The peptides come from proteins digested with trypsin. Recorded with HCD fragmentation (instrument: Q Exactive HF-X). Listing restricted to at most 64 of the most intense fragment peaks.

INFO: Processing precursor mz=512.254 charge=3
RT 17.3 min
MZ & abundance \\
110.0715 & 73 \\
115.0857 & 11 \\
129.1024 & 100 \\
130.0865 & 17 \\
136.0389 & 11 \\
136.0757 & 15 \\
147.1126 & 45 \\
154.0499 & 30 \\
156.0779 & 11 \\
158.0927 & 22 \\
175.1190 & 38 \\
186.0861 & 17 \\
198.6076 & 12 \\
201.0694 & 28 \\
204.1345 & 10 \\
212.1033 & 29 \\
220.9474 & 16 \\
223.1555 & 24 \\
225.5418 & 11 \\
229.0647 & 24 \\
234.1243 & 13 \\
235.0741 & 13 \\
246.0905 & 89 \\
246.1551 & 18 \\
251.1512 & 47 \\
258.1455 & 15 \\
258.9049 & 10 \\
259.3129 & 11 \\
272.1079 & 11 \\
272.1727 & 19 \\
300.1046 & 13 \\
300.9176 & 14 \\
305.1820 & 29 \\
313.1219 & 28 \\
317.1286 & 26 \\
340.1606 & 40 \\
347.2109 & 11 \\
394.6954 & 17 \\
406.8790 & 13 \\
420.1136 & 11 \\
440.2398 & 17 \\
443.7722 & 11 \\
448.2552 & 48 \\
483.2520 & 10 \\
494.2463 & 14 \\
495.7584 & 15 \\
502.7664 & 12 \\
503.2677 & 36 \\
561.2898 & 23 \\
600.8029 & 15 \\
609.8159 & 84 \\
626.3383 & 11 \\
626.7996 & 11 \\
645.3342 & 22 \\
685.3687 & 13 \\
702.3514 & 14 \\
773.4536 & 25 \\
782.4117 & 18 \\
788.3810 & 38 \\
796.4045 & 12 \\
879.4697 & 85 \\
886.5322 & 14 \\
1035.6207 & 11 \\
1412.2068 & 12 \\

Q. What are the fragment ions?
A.
147.1126 y1 +K
204.1345 y2 +G
305.1820 y3 +T
685.3687 y6 +HKD
782.4117 y7 +P
879.4697 y8 +P
440.2398 y8^2
561.2898 y10^2 +NQ
609.8159 y11^2 +P
406.8790 y11^3
645.3342 y12^2 +A
702.3514 y13^2 +N
246.0905 b2 +MN
317.1286 b3 +A
129.1024 y1-H2O
130.0865 y1-NH3
495.7584 y9-NH3^2
229.0647 b2-NH3
300.1046 b3-NH3
158.0927 internal-NA-CO
186.0861 internal-NA
212.1033 internal-PN
340.1606 internal-PNQ
110.0715 Imm-H

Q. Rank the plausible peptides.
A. MNAPNQPPHKDTGK
Conf.: near certain, 99%